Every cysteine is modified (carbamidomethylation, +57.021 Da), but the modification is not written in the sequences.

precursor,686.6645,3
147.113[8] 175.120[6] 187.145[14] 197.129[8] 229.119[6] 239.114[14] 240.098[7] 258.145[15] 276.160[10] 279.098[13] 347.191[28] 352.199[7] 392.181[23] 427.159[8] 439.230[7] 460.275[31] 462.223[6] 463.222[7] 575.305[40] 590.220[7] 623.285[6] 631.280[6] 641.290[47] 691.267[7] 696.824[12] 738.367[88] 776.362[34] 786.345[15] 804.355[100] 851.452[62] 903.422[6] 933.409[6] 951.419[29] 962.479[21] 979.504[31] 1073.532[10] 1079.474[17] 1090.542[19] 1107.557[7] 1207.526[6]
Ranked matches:
1. ITHSSDYFQQLYDLAEK (prob. 0.99)
Modified residues: none
Calculated monoisotopic mass: 2056.9742 Da
Mass error: -1.2 ppm
Matched intensity: 91%
Backbone bonds with an ion: 13 of 16
Observed mass: 2056.972 Da
Residues whose order the peaks leave open: I1-H3, S5-D6
Explained peaks: [(147.11, "y1"), (276.16, "y2"), (347.19, "y3"), (460.28, "y4"), (575.31, "y5"), (738.37, "y6"), (851.45, "y7"), (979.50, "y8"), (1107.56, "y9"), (352.20, "b3"), (439.23, "b4"), (641.29, "b6"), (804.36, "b7"), (951.42, "b8"), (1079.47, "b9"), (1207.53, "b10"), (258.15, "y2-H2O"), (962.48, "y8-NH3"), (1090.54, "y9-NH3"), (197.13, "b2-H2O"), (623.29, "b6-H2O"), (786.35, "b7-H2O"), (933.41, "b8-H2O"), (187.15, "a2"), (776.36, "a7"), (229.12, "internal DL"), (239.11, "internal TH"), (279.10, "internal DY"), (392.18, "internal LYD"), (427.16, "internal HSSD"), (463.22, "internal YDLA")]

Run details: Organism of origin: Verticillium dahliae JR2. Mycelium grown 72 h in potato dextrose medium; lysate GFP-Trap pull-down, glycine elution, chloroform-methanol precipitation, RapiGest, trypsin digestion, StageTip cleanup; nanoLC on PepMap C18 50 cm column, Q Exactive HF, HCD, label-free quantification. Sample conditions: strain: JR2; material: mycelium; medium: potato dextrose medium; time: 72 h growth; extract: GFP-Trap affinity pull-down. Peptides were generated by digestion with trypsin. Mass spectrometer: Q Exactive HF. These are deconvoluted peaks, so an ion of higher charge, the precursor included, can appear at its 1+ m/z.